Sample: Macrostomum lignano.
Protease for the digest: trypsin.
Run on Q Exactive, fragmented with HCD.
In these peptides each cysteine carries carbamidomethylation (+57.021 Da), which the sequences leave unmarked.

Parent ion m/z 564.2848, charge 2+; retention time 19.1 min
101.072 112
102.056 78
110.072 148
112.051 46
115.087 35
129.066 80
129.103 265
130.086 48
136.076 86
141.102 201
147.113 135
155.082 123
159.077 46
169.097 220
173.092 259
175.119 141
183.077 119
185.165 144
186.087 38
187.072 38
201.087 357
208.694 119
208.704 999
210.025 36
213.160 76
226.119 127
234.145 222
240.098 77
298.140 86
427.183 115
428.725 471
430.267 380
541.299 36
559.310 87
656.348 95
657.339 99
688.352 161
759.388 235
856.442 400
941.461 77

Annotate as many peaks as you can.
y1 +K 147.113
y2 +S 234.145
y4 +PV 430.267
y5 +E 559.310
y6 +E 688.352
y7 +A 759.388
y8 +P 856.442
y8^2 428.725
b2 +EA 201.087
y1-18 129.103
y1-17 130.086
y5-18 541.299
b2-18 183.077
a1 102.056
a2 173.092
int(AP-28) 141.102
int(AP) 169.097
int(PAE) 298.140
int(PAEE) 427.183

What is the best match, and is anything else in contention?
EAAPAEEPVSK
Chance of being right: 99%